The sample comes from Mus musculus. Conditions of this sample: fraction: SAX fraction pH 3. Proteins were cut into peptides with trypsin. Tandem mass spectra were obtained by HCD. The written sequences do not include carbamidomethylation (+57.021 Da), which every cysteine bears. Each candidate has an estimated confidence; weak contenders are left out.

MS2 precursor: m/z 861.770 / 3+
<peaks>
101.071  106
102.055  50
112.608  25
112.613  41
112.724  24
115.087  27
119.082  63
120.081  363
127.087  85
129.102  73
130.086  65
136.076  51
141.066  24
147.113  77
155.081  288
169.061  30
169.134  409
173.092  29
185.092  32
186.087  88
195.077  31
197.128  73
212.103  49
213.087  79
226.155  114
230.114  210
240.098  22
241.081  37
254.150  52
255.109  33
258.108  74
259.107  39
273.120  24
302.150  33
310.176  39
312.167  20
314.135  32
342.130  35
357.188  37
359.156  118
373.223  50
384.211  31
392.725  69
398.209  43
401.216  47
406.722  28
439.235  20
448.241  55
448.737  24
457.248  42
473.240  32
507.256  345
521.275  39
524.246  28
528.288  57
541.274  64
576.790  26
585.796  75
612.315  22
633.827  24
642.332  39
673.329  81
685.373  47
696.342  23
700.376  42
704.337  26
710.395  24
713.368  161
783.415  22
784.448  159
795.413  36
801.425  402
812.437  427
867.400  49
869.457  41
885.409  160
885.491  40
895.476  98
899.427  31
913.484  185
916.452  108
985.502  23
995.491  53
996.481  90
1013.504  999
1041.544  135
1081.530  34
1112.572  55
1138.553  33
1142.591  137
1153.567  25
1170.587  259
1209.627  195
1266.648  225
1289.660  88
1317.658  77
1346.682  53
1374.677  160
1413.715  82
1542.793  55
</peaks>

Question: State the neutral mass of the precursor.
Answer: Result 2582.288 Da; calc: (m/z − 1.00728) × 3.

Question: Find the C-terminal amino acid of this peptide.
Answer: Lysine, symbol K.

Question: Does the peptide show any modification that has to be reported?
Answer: Negative.

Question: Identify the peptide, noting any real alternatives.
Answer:
1) ANSVRNAVTQEFGPVPDTARYYK 99%

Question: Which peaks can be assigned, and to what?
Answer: 147.113 (y1) | 310.176 (y2) | 473.240 (y3) | 700.376 (y5) | 801.425 (y6) | 401.216 (y6 2+) | 916.452 (y7) | 1013.504 (y8) | 507.256 (y8 2+) | 1112.572 (y9) | 1209.627 (y10) | 1266.648 (y11) | 633.827 (y11 2+) | 1413.715 (y12) | 186.087 (b2) | 273.120 (b3) | 528.288 (b5) | 642.332 (b6) | 713.368 (b7) | 357.188 (b7 2+) | 812.437 (b8) | 406.722 (b8 2+) | 913.484 (b9) | 457.248 (b9 2+) | 1041.544 (b10) | 521.275 (b10 2+) | 1170.587 (b11) | 585.796 (b11 2+) | 1317.658 (b12) | 1374.677 (b13) | 129.102 (y1-H2O) | 130.086 (y1-NH3) | 612.315 (y4-NH3) | 783.415 (y6-H2O) | 899.427 (y7-NH3) | 995.491 (y8-H2O) | 996.481 (y8-NH3) | 169.061 (b2-NH3) | 255.109 (b3-H2O) | 696.342 (b7-NH3) | 795.413 (b8-NH3) | 398.209 (b8-NH3 2+) | 895.476 (b9-H2O) | 448.241 (b9-H2O 2+) | 448.737 (b9-NH3 2+) | 1153.567 (b11-NH3) | 576.790 (b11-H2O 2+) | 685.373 (a7) | 784.448 (a8) | 885.491 (a9) | 1142.591 (a11) | 1289.660 (a12) | 1346.682 (a13) | 127.087 (int. GP-CO) | 155.081 (int. GP) | 169.134 (int. PV-CO) | 173.092 (int. TA) | 185.092 (int. PD-CO) | 197.128 (int. PV) | 212.103 (int. TQ-H2O) | 213.087 (int. PD) | 230.114 (int. TQ) | 240.098 (int. QE-H2O) | 254.150 (int. GPV) | 258.108 (int. QE) | 302.150 (int. FGP) | 314.135 (int. PDT) | 359.156 (int. TQE) | 541.274 (int. PDTAR) | 704.337 (int. PDTARY) | 101.071 (imm(Q)) | 102.055 (imm(E)) | 120.081 (imm(F)) | 136.076 (imm(Y))

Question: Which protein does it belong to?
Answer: Aconitate hydratase, mitochondrial (Aco2, Q99KI0), residues 629 to 651.

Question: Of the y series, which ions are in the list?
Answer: y1, y2, y3, y5, y6, y7, y8, y9, y10, y11 and y12.

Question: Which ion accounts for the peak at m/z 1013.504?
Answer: The signal at m/z 1013.504 corresponds to y8, namely the last 8 residues (PDTARYYK), charge 1+.